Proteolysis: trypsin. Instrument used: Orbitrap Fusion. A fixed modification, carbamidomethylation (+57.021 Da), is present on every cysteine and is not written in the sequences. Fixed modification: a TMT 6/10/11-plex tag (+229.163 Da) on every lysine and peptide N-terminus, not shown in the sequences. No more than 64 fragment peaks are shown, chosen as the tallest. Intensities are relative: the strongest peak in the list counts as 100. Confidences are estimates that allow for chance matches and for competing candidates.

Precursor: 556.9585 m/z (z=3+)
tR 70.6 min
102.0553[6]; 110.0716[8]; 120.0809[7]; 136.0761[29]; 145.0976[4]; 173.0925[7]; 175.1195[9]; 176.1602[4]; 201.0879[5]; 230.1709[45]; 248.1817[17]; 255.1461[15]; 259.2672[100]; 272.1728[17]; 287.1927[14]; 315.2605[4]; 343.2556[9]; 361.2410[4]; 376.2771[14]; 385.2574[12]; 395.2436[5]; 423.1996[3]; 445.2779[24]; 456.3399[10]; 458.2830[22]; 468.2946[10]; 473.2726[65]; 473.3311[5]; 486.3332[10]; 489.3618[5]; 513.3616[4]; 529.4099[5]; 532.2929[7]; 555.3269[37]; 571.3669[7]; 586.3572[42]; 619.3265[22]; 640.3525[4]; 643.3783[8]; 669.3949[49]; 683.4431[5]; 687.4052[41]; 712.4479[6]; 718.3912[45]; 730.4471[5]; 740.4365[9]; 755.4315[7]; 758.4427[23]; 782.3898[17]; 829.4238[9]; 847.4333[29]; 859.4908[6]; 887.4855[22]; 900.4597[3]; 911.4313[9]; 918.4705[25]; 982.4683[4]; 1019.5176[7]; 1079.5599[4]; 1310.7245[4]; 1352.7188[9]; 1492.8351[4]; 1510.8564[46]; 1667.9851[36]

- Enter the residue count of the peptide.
  It contains 12 residues.

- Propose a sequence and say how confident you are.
  GWITAEYSM[+15.9949]LPR
Match confidence: 99%

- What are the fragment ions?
    175.1195 y(1)
  272.1728 y(2)
  385.2574 y(3)
  532.2929 y(4)
  619.3265 y(5)
  782.3898 y(6)
  911.4313 y(7)
  982.4683 y(8)
  287.1927 b(1)
  473.2726 b(2)
  586.3572 b(3)
  687.4052 b(4)
  758.4427 b(5)
  887.4855 b(6)
  255.1461 y(2)-NH3
  468.2946 y(4)-CH4SO
  555.3269 y(5)-CH4SO
  718.3912 y(6)-CH4SO
  847.4333 y(7)-CH4SO
  918.4705 y(8)-CH4SO
  1019.5176 y(9)-CH4SO
  669.3949 b(4)-H2O
  740.4365 b(5)-H2O
  445.2779 a(2)
  730.4471 a(5)
  859.4908 a(6)
  145.0976 int TA-CO
  173.0925 int TA
  201.0879 int AE
  102.0553 immonium E
  136.0761 immonium Y
  230.1709 whole tag

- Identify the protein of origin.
  Ribonuclease PH (rph, P28619), residues 57 to 68.

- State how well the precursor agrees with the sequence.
  m/z calculated: 556.9587. Resulting error: -0.4 ppm.

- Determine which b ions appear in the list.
  b1, b2, b3, b4, b5 and b6.

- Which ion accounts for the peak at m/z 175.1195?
  m/z 175.1195 is identified as y(1), representing the last residue (R), charge 1+.